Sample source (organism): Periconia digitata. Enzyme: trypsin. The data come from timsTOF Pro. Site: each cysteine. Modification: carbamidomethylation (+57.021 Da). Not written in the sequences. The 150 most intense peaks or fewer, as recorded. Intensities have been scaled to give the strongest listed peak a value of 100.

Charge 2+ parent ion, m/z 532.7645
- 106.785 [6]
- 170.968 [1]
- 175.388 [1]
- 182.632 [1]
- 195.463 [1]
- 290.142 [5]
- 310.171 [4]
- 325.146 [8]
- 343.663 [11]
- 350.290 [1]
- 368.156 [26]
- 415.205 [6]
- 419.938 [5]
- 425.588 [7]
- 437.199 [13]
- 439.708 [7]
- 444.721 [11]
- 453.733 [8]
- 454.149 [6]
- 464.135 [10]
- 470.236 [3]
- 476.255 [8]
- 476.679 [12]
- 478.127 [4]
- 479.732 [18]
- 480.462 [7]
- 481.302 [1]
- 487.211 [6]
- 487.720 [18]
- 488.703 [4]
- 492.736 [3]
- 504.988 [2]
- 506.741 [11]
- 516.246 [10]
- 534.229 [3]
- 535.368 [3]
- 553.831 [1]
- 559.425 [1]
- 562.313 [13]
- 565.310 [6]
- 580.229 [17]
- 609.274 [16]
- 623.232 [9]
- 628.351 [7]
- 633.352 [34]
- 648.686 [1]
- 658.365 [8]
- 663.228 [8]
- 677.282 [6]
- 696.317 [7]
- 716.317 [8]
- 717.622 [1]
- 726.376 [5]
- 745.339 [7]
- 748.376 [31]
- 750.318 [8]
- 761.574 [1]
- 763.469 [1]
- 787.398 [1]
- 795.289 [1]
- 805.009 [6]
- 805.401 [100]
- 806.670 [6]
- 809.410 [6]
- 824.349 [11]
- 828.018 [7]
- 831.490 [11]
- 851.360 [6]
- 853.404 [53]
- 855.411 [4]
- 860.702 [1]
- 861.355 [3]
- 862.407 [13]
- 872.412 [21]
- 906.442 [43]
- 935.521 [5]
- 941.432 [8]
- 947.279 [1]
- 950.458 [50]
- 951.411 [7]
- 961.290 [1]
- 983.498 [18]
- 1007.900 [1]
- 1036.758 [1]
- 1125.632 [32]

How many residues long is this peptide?
Peptide length = 11 residues.

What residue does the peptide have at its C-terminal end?
Lysine, written K.

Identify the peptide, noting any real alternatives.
{"ASTGDASQSLK": 0.98}

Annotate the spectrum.
y(5): 562.313
y(6): 633.352
y(7): 748.376
y(8): 805.401
y(9): 906.442
y(9)++: 453.733
y(8)-H2O: 787.398
y(9)-H2O++: 444.721

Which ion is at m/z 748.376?
m/z 748.376 is due to y(7), that is, the last 7 residues (DASQSLK), charge 1+.

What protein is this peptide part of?
Uncharacterized protein (PDIGIT_LOCUS4824, A0A9W4XNP3), residues 1193 to 1203.